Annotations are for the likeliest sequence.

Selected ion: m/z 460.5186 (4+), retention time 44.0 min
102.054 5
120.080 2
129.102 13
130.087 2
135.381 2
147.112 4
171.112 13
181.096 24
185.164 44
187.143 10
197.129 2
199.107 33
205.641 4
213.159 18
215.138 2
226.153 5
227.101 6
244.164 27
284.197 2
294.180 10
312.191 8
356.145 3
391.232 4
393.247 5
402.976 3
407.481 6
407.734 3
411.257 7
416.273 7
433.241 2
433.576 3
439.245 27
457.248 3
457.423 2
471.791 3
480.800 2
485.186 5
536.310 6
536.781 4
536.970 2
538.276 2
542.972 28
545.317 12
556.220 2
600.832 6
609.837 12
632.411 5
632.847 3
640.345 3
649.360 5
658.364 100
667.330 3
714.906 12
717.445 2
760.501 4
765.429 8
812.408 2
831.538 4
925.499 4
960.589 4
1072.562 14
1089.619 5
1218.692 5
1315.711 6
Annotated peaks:
mz,ion
658.364,y11++
185.164,a2
199.107,int. PT
542.972,y14+++
244.164,y2
439.245,y11+++
181.096,int. PT-H2O
213.159,b2
129.102,y1-H2O
171.112,int. PT-CO
714.906,y12++
545.317,y9++
609.837,y10++
294.180,int. LPT-H2O
187.143,int. TI-CO
312.191,int. LPT
765.429,y13++
411.257,b4
416.273,y7++
407.481,y14++++
227.101,int. PE
1315.711,y11
536.310,y9-H2O++
600.832,y10-H2O++
102.054,immonium E
632.411,y5
649.360,y11-H2O++
485.186,int. PEEE
226.153,y2-H2O
393.247,b4-H2O
1089.619,y9
831.538,y7
391.232,y3
760.501,y6
147.112,y1
960.589,y8
407.734,y14++++ 13C
356.145,int. PEE
471.791,y8-H2O++
667.330,int. PTIPEE
556.220,int. PEEEA
480.800,y8++
197.129,int. TI-H2O
130.087,y1-NH3
120.080,immonium F
215.138,int. TI
Match: VLPTIPEEEAKKLFPK (prob. 99%)
Error: -5.5 ppm; Share of listed intensity explained: 90%; Taxon: Homo sapiens; Observed mass: 1838.045 Da; Residues the ladder does not order: V1-L2, K12-L13

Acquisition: The material is from Homo sapiens. Tandem mass spectra were obtained by HCD.